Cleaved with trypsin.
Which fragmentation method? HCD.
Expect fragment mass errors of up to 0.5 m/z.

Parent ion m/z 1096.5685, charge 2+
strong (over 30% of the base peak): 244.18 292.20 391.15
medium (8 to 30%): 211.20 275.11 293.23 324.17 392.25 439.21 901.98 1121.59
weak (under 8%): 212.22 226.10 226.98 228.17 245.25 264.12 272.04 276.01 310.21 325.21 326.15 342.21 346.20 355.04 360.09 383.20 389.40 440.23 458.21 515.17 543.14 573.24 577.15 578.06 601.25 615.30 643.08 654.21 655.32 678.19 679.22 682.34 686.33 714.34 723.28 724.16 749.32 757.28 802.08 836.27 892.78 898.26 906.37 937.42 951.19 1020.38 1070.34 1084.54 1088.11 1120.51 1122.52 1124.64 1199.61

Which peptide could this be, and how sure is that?
#1 YQVPLIDGWTNNITWFPK (prob. 99%)

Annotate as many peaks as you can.
y2-H2O 226.10 | y2 244.18 | a2 264.12 | b2-NH3 275.11 | b2 292.20 | y3 or b3 391.15 | a5 573.24 | y4 577.15 | b5 601.25 | y5 678.19 | a6 686.33 | b6 714.34 | y9 1120.51

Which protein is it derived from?
SPbeta prophage-derived uncharacterized protein YopA (yopA, O31937), residues 237 to 254.

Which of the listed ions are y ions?
y2, y4, y5 and y9.

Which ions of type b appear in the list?
b2, b5 and b6.

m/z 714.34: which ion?
The identity of the m/z 714.34 peak is b6: the first 6 residues (YQVPLI), charge 1+.